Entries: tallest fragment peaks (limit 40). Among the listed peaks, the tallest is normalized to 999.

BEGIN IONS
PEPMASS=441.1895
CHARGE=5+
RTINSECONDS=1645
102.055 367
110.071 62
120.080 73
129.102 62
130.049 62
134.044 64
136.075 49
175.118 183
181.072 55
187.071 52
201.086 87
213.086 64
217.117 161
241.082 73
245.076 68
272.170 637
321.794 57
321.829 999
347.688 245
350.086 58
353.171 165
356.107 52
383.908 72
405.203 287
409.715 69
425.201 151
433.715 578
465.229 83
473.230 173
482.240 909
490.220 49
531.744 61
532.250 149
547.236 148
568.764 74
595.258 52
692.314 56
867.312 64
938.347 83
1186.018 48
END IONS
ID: DNQHQDEAEGDPGN(+0.98)RHEPR (90%)
PTMs: deamidation on N14
Error: -0.3 ppm
Share of listed intensity explained: 72%
Bonds covered: 7 of 18
From protein: Golgi integral membrane protein 4 (GOLIM4, O00461)
Taxon: Homo sapiens
Observed mass: 2200.911 Da
Order not fixed by the main ion series: D1-E7, A8-D11, R15-E17
What each peak is: 102.055 -> imm. E, 110.071 -> imm. H, 175.118 -> y1, 187.071 -> internal-EG, 201.086 -> internal-EA, 213.086 -> internal-DP, 245.076 -> internal-DE, 272.170 -> y2, 321.829 -> y8 3+, 347.688 -> y5 2+, 405.203 -> y6 2+, 425.201 -> y7-NH3 2+, 433.715 -> y7 2+, 473.230 -> y8-H2O 2+, 482.240 -> y8 2+, 867.312 -> b7

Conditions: In terms of species, the sample is from Homo sapiens. Proteolytic enzyme: trypsin. Which fragmentation method? HCD.